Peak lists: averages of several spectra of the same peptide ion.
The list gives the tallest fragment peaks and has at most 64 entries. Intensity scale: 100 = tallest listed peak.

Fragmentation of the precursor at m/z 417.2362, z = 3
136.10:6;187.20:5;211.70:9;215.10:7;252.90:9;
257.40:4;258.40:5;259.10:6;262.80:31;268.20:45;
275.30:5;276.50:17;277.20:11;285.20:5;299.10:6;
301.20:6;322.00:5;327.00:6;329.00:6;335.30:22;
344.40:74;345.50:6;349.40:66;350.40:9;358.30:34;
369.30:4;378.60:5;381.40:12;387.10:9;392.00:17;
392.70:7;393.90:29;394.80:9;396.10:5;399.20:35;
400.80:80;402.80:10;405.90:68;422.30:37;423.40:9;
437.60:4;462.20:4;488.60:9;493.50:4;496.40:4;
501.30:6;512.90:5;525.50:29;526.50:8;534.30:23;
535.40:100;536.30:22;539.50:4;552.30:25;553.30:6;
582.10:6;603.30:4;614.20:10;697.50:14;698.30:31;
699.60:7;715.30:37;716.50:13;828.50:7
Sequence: SLHTLYLFQK (high)
Monoisotopic mass: 1248.6867 Da
Intensity explained: 48%
Source protein: Hsp70 nucleotide exchange factor fes1 (fes1, O43030)
Position in protein: 239-248
Taxon: Schizosaccharomyces pombe
Order not shown by the fragments: H3-L5, Q9-K10
Annotation:
275.30 y2
422.30 y3
211.70 y3^2+
535.40 y4
698.30 y5
525.50 y8^2+
582.10 y9^2+
276.50 b5^2+
715.30 b6
358.30 b6^2+
828.50 b7
488.60 b8^2+
534.30 b5-H2O
349.40 b6-H2O^2+ or y5^2+
405.90 b7-H2O^2+ or y6^2+
552.30 b5 or b9^2+
136.10 imm Y
423.40 y3 M+1
536.30 y4 M+1

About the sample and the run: This one is from Schizosaccharomyces pombe. MS/MS fragmentation: CID. Fragment m/z values are accurate only to about 0.5.